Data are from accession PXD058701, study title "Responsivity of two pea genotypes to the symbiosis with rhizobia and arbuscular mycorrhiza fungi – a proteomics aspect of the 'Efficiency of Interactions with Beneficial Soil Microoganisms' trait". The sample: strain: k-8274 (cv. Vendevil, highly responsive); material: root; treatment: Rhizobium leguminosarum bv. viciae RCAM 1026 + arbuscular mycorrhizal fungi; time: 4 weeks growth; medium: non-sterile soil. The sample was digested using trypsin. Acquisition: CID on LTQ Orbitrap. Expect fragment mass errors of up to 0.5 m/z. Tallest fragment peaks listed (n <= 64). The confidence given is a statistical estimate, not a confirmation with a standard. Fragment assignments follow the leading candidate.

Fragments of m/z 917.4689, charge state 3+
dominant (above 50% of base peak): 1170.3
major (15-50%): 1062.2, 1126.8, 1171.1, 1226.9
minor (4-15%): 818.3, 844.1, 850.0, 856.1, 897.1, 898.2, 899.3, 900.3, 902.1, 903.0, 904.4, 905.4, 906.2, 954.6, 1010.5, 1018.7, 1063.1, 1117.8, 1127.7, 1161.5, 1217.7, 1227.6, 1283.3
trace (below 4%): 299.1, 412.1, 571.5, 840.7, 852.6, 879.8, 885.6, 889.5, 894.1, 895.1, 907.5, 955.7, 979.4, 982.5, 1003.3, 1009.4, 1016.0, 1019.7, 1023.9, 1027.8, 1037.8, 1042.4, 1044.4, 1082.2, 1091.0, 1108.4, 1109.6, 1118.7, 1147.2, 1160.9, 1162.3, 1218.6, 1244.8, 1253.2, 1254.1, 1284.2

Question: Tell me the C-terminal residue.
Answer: Arginine, symbol R.

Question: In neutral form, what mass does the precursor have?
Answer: Neutral mass = 3 × (m/z − 1.00728) = 2749.385 Da.

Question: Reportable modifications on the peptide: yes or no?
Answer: Nope.

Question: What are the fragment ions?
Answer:
571.5	y5
840.7	y15(2+)
897.1	y16(2+)
954.6	y17(2+)
1018.7	y18(2+)
1062.2	y19(2+)
1126.8	y20(2+)
1170.3	y21(2+)
1226.9	y22(2+)
1283.3	y23(2+)
856.1	y23(3+)
299.1	b3
1147.2	b21(2+)
1253.2	b23(2+)

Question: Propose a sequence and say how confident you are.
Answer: ANLLSESQDILETIDLATHDIPDAR 0.99

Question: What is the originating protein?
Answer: ATP synthase 24 kDa subunit, mitochondrial (KIW84_071369, A0A9D4VI41, Pisum sativum), residues 181 to 205.

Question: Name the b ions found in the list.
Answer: b3, b21 and b23.